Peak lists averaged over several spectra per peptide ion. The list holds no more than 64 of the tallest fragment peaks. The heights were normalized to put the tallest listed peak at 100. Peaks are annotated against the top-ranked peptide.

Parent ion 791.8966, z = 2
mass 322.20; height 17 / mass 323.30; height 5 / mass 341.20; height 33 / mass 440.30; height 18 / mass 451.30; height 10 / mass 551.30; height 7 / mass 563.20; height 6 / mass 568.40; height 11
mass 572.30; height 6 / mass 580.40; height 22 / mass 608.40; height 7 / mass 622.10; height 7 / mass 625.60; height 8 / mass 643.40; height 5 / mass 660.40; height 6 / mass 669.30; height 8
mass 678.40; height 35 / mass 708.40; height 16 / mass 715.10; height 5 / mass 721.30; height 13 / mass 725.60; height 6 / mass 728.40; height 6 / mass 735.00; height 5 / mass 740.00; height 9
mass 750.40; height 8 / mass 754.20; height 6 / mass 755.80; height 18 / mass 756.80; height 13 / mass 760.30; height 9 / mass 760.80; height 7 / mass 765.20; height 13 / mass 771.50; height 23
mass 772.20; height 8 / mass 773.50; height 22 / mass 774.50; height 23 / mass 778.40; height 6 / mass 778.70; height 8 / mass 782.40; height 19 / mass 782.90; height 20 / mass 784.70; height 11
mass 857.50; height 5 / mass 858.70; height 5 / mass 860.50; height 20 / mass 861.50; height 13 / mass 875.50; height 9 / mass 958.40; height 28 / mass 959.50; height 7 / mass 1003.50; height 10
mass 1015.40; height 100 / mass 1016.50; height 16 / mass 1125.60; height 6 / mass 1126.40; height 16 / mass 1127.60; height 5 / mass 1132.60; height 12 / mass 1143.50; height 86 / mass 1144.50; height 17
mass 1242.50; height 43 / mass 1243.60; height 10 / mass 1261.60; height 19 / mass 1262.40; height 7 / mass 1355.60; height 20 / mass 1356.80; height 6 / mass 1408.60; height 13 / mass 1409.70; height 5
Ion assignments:
322.20	y2 +FR
451.30	y3 +E
580.40	y4 +E
708.40	y5 +Q
958.40	y7 +YS
1015.40	y8 +G
1143.50	y9 +Q
572.30	y9(2+)
1242.50	y10 +V
1355.60	y11 +L
678.40	y11(2+)
735.00	y12(2+) +I
341.20	b3 +NIL
440.30	b4 +V
568.40	b5 +Q
875.50	b8 +GYS
1003.50	b9 +Q
1132.60	b10 +E
1261.60	b11 +E
1408.60	b12 +F
778.40	y6-NH3
1125.60	y9-H2O
1126.40	y9-NH3
669.30	y11-H2O(2+)
551.30	b5-NH3
608.40	b6-NH3
857.50	b8-H2O
782.90	precursor-H2O(2+)
959.50	y7 13C
1016.50	y8 13C
1127.60	y9-NH3 13C
1144.50	y9 13C
1262.40	b11 13C
1409.70	b12 13C
Proposed peptide: NILVQGYSQEEFR
Chance of being right: 99%
Next best: none
Modifications: none
Calculated monoisotopic mass: 1581.7787 Da
Intensity explained: 67%
Cleavages seen: 11 of 12
From protein: UDP-glucose:glycoprotein glucosyltransferase (gpt1, Q09140)
Position in protein: 1021-1033
Taxon: Schizosaccharomyces pombe

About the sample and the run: The sample comes from Schizosaccharomyces pombe. The fragments were produced by CID. The fragment scans are low resolution (about ±0.5 m/z).